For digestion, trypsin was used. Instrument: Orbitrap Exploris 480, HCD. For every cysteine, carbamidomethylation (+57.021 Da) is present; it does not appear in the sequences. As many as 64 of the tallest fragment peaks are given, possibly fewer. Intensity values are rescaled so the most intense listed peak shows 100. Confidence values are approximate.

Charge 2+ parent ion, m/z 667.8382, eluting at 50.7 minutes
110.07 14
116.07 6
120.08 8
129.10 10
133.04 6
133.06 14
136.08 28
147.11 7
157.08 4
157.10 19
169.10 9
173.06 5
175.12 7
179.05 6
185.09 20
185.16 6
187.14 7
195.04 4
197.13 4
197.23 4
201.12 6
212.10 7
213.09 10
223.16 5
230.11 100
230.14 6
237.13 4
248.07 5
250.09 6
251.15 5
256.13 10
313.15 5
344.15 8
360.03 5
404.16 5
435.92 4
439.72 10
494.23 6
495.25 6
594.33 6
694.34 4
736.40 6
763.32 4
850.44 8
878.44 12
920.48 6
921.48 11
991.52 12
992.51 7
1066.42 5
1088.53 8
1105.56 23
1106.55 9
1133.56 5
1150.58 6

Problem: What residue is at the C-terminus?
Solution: N, that is, asparagine.

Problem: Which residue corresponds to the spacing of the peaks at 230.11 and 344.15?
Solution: The residue matching the gap of 114.04 is asparagine (N), residue mass 114.04.

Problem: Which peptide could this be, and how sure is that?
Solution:
1) SPAGSIVHELNPN, 0.99

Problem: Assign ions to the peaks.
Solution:
133.06: y1+
230.11: y2+
344.15: y3+
1150.58: y11+
185.09: b2+
256.13: b3+
313.15: b4+
878.44: b9+
439.72: b9++
991.52: b10+
1105.56: b11+
212.10: y2-H2O+
213.09: y2-NH3+
1133.56: y11-NH3+
495.25: b6-H2O+
594.33: b7-H2O+
1088.53: b11-NH3+
157.10: a2+
850.44: a9+
169.10: internal PA
201.12: internal SI
237.13: internal VH
494.23: internal HELN
110.07: H immonium

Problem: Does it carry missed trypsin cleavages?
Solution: No.

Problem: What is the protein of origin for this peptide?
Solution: Asparagine--tRNA ligase, cytoplasmic (NARS1, O43776), residues 368 to 380.

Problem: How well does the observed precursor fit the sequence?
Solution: The calculated value is m/z 667.8386, and the resulting error is -0.6 ppm.

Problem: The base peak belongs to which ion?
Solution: The ion at m/z 230.11 is y2+, corresponding to the last 2 residues (PN), charge 1+.